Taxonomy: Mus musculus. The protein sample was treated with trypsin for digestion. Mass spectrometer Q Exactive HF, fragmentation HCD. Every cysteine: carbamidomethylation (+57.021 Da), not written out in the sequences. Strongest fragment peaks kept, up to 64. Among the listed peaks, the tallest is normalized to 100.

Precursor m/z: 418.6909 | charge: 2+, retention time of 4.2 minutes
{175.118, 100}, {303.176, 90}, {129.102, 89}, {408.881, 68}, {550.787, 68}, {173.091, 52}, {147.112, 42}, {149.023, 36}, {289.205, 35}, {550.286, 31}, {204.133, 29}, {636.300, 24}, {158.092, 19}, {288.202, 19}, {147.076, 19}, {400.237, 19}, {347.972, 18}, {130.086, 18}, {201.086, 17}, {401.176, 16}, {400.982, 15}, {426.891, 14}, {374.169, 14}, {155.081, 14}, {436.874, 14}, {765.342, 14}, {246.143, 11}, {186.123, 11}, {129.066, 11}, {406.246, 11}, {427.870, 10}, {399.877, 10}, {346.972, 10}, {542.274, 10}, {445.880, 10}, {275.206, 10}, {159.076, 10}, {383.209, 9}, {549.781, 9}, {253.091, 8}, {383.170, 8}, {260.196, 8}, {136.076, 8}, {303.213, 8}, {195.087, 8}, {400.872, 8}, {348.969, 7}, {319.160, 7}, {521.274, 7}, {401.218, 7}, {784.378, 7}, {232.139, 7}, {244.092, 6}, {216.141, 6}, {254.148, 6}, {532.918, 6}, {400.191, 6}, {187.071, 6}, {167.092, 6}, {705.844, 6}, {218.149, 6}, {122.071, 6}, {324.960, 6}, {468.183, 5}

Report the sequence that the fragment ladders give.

Precursor m/z = 418.6909, charge = 2+, neutral mass = 835.367 Da.

y series (read from the C-terminus; start 19.018, water plus a proton):
y1 147.112: +128.094 = K
y2 275.206: +128.094 = K
y3 406.246: +131.040 = M
y4 521.274: +115.028 = D
y5 636.300: +115.026 = D
y6 765.342: +129.042 = E
From the last y ion to the intact peptide (MH+): 71.03 = A

AEDDMKK, calculated mass 835.375 Da, is the peptide that was matched.

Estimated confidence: very high, 99%
Interpreted peaks: 129.10 [y1-H2O+], 173.09 [a2+], 147.11 [y1+], 636.30 [y5+], 130.09 [y1-NH3+], 201.09 [b2+], 374.17 [y6-H2O++], 765.34 [y6+], 406.25 [y3+], 275.21 [y2+], 521.27 [y4+]